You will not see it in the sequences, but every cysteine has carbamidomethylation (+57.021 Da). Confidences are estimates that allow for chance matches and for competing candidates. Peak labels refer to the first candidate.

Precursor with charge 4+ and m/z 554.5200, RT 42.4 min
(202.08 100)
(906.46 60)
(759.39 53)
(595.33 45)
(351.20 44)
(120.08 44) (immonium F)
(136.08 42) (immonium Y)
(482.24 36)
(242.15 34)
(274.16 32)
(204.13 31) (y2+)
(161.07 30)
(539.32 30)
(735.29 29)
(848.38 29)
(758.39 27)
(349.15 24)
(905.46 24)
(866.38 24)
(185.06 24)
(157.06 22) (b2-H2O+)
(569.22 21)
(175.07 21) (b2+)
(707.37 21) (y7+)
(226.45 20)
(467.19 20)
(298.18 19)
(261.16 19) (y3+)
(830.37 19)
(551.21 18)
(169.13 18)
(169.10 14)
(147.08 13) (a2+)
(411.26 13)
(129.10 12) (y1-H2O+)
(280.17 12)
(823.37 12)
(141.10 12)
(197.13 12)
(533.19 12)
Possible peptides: {"SSYPGQITGNMICVGFLEGGK": "tentative"}

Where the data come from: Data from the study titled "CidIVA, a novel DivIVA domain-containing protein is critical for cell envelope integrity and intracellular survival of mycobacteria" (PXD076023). FLAG immunoprecipitation from cell lysates; reduction with TCEP, alkylation with iodoacetamide, trypsin digestion 16 h at 37 °C, C18 cleanup; LC-MS/MS on Orbitrap, Proteome Discoverer results. Conditions of this sample: organism: Mycobacterium smegmatis; material: cell lysate immunoprecipitate; treatment: anti-FLAG pull-down; time: 12 h growth. The peptides result from digestion with trypsin. Data were collected with HCD fragmentation on orbitrap.